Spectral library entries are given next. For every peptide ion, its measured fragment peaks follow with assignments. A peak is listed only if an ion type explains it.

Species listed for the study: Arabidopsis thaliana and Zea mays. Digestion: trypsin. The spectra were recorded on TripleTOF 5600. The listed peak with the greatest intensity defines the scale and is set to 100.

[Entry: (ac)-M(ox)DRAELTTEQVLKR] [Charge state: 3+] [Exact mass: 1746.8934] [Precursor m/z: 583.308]
Peak m/z,height,assignment
175.123,13.6,y1
190.056,13.6,b1
303.221,23.1,y2
416.297,34.8,y3
437.266,16.7,y7^2
472.220,12.1,internal DRAE
515.363,35.1,y4
597.265,37.7,b5-CH4SO
626.406,27.3,y5-NH3
643.429,100.0,y5
661.267,76.9,b5
754.460,26.3,y6-H2O
772.468,53.0,y6
774.346,53.1,b6
873.522,61.8,y7
875.399,31.7,b7
912.447,16.7,b8-CH4SO
974.588,37.9,y8
976.428,25.7,b8
1041.504,17.1,b9-CH4SO
1105.524,16.7,b9
Reliability: 99%

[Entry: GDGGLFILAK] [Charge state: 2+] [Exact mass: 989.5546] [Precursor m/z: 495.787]
Peak m/z,height,assignment
147.115,16.7,y1
218.152,19.8,y2
269.093,40.5,b4-H2O
331.247,23.4,y3
444.322,29.7,y4
591.382,80.9,y5
704.483,44.3,y6
761.485,24.8,y7
818.512,100.0,y8
Reliability: 99%

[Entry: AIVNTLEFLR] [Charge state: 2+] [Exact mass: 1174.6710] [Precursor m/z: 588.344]
Peak m/z,height,assignment
157.140,50.8,a2
175.127,13.0,y1
185.133,43.7,b2
216.098,7.1,internal NT
284.208,10.6,b3
288.208,7.1,y2
297.157,11.8,internal VNT-H2O
315.171,10.6,internal VNT
339.207,7.1,y5^2
398.249,6.5,b4
418.252,9.4,y3-NH3
435.275,24.8,y3
546.295,7.1,y4-H2O
564.315,49.9,y4
677.388,35.4,y5
760.448,15.8,y6-H2O
778.448,57.9,y6
874.482,14.2,y7-H2O
875.446,23.6,y7-NH3
892.476,89.4,y7
893.468,14.2,y7 isotope
893.493,15.3,y7 isotope
973.552,13.0,y8-H2O
974.510,11.8,y8-NH3
991.556,100.0,y8
Reliability: 99%

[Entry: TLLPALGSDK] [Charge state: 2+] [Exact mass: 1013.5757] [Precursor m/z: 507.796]
Peak m/z,height,assignment
187.148,27.2,a2
215.143,48.4,b2
262.148,2.9,y2
282.186,3.9,internal LPA
328.228,3.9,b3
373.179,4.9,internal LGSD
406.200,7.8,y4
519.266,9.7,y5
590.311,7.1,y6
669.357,4.9,y7-H2O
687.367,100.0,y7
782.449,4.9,y8-H2O
800.458,30.0,y8
913.520,2.9,y9
Reliability: 99%

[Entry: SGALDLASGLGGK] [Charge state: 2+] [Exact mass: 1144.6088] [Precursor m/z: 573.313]
Peak m/z,height,assignment
216.102,66.6,b3
301.190,26.6,a4
329.192,26.6,b4
431.256,43.6,y5
444.219,20.1,b5
571.324,26.9,y7-H2O
589.338,73.3,y7
702.415,100.0,y8
817.432,79.7,y9
930.517,33.5,y10
1001.565,28.6,y11
Reliability: 99%